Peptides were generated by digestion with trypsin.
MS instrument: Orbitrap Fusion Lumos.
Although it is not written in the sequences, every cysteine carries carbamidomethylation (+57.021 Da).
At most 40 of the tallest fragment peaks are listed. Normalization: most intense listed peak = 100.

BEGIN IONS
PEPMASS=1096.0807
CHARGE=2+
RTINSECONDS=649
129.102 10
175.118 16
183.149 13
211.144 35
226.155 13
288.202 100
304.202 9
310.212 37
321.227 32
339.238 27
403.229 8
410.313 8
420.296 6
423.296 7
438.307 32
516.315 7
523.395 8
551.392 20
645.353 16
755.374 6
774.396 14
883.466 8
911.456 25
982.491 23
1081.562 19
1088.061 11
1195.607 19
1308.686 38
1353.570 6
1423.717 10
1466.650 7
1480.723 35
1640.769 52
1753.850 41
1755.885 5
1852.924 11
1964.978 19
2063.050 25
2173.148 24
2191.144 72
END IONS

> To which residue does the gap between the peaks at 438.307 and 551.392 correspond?
They sit 113.085 apart, and that matches leucine or isoleucine (L/I) (residue mass 113.084).

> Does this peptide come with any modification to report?
None.

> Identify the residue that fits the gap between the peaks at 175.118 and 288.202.
With a residue mass of 113.084, leucine or isoleucine (L/I) matches the gap of 113.084.

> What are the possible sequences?
* KPLVLCGDLNVAHEEIDLR (firm, 99%)

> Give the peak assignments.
{"y1": 175.118, "internal PL-CO": 183.149, "internal PL": 211.144, "b2": 226.155, "y2": 288.202, "internal PLV": 310.212, "b3-H2O": 321.227, "b3": 339.238, "y3": 403.229, "a4": 410.313, "b4-H2O": 420.296, "internal PLVL": 423.296, "b4": 438.307, "y4": 516.315, "a5": 523.395, "b5": 551.392, "y5": 645.353, "y6": 774.396, "b8": 883.466, "y7": 911.456, "y8": 982.491, "y9": 1081.562, "y10": 1195.607, "y11": 1308.686, "y12": 1423.717, "y13": 1480.723, "y14": 1640.769, "y15": 1753.850, "y16": 1852.924, "y18": 2063.050, "prec": 2191.144}

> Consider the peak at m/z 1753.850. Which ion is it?
The peak at m/z 1753.850 is y15: the last 15 residues (LCGDLNVAHEEIDLR), charge 1+.